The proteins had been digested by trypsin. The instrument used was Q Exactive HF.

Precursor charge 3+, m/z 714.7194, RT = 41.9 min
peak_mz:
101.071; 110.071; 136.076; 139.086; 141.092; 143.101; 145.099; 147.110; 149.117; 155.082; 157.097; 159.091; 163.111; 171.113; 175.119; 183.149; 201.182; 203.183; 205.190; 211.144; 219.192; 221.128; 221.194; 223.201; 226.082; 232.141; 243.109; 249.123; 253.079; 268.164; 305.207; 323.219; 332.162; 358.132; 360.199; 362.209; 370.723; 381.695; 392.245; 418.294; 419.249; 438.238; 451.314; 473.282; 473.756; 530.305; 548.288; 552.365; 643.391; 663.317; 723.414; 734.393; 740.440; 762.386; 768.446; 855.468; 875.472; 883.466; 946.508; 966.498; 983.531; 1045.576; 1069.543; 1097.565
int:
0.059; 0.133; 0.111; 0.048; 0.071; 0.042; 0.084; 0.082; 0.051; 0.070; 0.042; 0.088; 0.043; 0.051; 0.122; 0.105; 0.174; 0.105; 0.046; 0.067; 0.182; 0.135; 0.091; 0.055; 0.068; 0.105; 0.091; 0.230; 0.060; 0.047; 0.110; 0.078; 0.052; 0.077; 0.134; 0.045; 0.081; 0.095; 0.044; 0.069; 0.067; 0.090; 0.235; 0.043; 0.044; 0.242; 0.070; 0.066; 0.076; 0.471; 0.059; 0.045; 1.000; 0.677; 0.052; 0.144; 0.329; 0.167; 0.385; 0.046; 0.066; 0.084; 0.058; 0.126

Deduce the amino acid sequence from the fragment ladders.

The 3+ precursor ion, m/z 714.7194, has neutral mass 2141.136 Da.

y fragments, read from the C-terminus, starting with one water and one proton (19.018):
y1 175.119: +156.101 = R
y2 232.141: +57.022 = G
y3 360.199: +128.058 = Q
y4 473.282: +113.083 = L/I
y5 530.305: +57.023 = G
y6 643.391: +113.086 = L/I
y7 740.440: +97.049 = P
y8 855.468: +115.028 = D
y9 983.531: +128.063 = Q
y10 1097.565: +114.034 = N
Last y ion to MH+: 1044.58 = an unassigned stretch

The b series goes from the N-terminus, and its starting value is a proton (1.007):
b1 419.249: +418.242 = N with the terminal +304.21
b2 548.288: +129.039 = E
b3 663.317: +115.029 = D
b4 762.386: +99.069 = V
b5 875.472: +113.086 = L/I
b6 946.508: +71.036 = A
b7 1045.576: +99.068 = V

The matched peptide reads [+304.2054]-NEDVIAVNQDPLGIQGR and has a calculated mass of 2141.138 Da. Caveat: nothing in these steps tells L from I.

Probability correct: 99%
Explained peaks:
mz,ion
740.440,y7+
762.386,b4+
663.317,b3+
946.508,b6+
875.472,b5+
530.305,y5+
855.468,y8+
360.199,y3+
1097.565,y10+
175.119,y1+
183.149,internal-PL-CO
232.141,y2+
243.109,internal-NQ
1045.576,b7+
370.723,y7++
358.132,internal-NQD
643.391,y6+
548.288,b2+
419.249,b1+
211.144,internal-PL
983.531,y9+
101.071,immonium Q
723.414,y7-NH3+
171.113,internal-AV
268.164,internal-PLG
966.498,y9-NH3+
734.393,a4+
362.209,y7-NH3++
473.282,y4+